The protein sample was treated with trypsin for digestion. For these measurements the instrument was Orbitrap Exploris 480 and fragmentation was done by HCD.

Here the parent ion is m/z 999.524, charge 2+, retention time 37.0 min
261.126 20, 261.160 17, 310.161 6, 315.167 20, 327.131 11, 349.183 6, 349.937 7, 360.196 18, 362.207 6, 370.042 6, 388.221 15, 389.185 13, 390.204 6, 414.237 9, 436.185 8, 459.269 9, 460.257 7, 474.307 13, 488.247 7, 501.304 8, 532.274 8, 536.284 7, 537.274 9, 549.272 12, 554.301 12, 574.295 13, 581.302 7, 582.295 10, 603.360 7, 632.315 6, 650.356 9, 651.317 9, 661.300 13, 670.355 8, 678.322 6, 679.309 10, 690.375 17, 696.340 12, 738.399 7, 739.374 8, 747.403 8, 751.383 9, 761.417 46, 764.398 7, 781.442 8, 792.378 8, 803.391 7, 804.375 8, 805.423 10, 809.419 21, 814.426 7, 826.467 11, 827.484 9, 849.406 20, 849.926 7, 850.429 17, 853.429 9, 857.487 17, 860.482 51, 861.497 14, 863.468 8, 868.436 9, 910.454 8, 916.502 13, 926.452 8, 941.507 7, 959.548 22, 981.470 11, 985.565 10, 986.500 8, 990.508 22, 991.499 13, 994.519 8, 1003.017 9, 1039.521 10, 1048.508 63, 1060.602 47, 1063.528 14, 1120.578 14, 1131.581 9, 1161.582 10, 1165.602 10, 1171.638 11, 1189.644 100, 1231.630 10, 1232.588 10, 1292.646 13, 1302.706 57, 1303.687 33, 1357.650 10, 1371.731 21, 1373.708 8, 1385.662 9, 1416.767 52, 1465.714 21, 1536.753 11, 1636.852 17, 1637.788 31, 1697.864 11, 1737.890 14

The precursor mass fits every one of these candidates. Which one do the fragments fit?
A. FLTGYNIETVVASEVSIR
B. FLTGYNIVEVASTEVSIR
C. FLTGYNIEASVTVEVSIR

Candidate A, FLTGYNIETVVASEVSIR.

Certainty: good, 90%
Ions assigned:
mz,ion
474.307,y4
690.375,y6
761.417,y7
860.482,y8
959.548,y9
1060.602,y10
1189.644,y11
1302.706,y12
1416.767,y13
1636.852,y15
1737.890,y16
261.160,b2
362.207,b3
582.295,b5
696.340,b6
809.419,b7
1039.521,b9
1171.638,y11-H2O
678.322,b6-H2O
679.309,b6-NH3
1120.578,b10-H2O
554.301,a5
436.185,internal TGYN